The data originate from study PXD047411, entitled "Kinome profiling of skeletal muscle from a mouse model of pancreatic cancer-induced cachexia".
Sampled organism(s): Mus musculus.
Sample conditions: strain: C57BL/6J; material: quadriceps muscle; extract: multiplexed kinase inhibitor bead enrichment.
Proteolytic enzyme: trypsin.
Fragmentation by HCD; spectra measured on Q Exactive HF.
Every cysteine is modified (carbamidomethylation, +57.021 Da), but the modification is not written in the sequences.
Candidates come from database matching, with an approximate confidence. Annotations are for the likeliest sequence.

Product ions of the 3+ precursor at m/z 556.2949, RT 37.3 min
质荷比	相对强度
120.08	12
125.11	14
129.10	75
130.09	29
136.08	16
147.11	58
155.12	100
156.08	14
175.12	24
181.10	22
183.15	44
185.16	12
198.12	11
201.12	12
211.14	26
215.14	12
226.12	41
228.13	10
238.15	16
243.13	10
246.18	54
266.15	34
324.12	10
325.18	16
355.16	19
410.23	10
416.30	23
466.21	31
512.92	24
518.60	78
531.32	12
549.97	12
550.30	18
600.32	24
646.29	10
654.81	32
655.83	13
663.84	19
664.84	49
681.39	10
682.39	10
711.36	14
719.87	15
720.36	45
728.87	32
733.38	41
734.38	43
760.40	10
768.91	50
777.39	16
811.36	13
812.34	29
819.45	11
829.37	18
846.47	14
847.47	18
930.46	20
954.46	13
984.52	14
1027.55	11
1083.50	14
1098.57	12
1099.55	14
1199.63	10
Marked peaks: 147.11 is y1, 246.18 is y2, 1027.55 is y9, 1199.63 is y11, 600.32 is y11++, 664.84 is y12++, 728.87 is y13++, 777.39 is y14++, 518.60 is y14+++, 211.14 is b2, 711.36 is b13++, 129.10 is y1-H2O, 130.09 is y1-NH3, 655.83 is y12-H2O++, 719.87 is y13-H2O++, 720.36 is y13-NH3++, 183.15 is a2, 355.16 is internal PQE
Peptide call: LPQETAGNDRPIEVK [0.99]
Modifications: none; Chemical formula: C71H119N21O25; Monoisotopic mass: 1665.8686 Da; Explained intensity: 40%; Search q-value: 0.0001; Protein's organism: Mus musculus
Probable co-eluting peptide: KPLNIDHLSDDKLR [z=3] - 175.12 is y1, 416.30 is y3, 531.32 is y4, 681.39 is b6, 733.38 is y6, 846.47 is y7